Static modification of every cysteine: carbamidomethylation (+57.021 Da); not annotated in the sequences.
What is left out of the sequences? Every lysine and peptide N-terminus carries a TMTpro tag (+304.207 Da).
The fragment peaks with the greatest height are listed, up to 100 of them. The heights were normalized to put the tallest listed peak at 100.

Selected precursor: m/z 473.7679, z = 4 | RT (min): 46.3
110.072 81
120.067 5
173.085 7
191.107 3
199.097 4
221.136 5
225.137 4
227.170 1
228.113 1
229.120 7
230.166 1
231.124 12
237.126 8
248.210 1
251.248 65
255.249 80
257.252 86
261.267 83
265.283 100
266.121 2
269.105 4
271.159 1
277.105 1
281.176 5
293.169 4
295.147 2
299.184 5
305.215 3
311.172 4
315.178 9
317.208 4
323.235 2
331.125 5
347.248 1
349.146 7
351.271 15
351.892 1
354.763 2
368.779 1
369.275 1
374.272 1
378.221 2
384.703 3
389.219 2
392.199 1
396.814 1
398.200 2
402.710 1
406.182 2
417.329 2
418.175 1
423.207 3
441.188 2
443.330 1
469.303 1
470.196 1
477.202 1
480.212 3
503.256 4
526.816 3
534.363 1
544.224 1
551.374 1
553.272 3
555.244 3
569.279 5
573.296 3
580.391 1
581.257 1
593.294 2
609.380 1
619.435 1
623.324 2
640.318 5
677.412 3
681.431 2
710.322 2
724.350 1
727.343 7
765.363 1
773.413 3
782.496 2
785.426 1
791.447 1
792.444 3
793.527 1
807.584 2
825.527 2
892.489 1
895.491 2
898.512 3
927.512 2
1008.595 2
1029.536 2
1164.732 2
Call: KAEDLSAEQHR
Conf.: good
Alternative assignments: none found
Calculated mass: 1891.0409 Da
Error: +0.9 ppm
Intensity explained: 15%
Backbone bonds with an ion: 5 of 10
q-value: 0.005
From protein: Lysophospholipid acyltransferase 1 (Mboat1, G3GWW5)
Species: Cricetulus griseus
Precursor neutral mass: 1891.042 Da
Order not shown by the fragments: K1-E3, E8-R11
Marked peaks: immonium H (110.072), tag ion (305.215), y3-17 (423.207), b3^2+ (469.303), b4^2+ (526.816), y4 (569.279), y5 (640.318), y6-17 (710.322), y6 (727.343)

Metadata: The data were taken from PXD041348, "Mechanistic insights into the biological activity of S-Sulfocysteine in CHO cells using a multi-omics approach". The sample was sourced from Cricetulus griseus. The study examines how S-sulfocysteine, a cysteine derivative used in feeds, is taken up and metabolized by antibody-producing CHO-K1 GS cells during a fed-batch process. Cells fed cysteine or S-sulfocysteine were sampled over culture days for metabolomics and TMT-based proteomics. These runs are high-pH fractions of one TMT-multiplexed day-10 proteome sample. Recorded for this sample: run type: fraction series; strain: CHO-K1 GS; material: cells; extract: tryptic peptides, high pH reversed-phase fraction; fraction: fraction 2. Enzyme: trypsin. Acquisition was done on timsTOF Pro.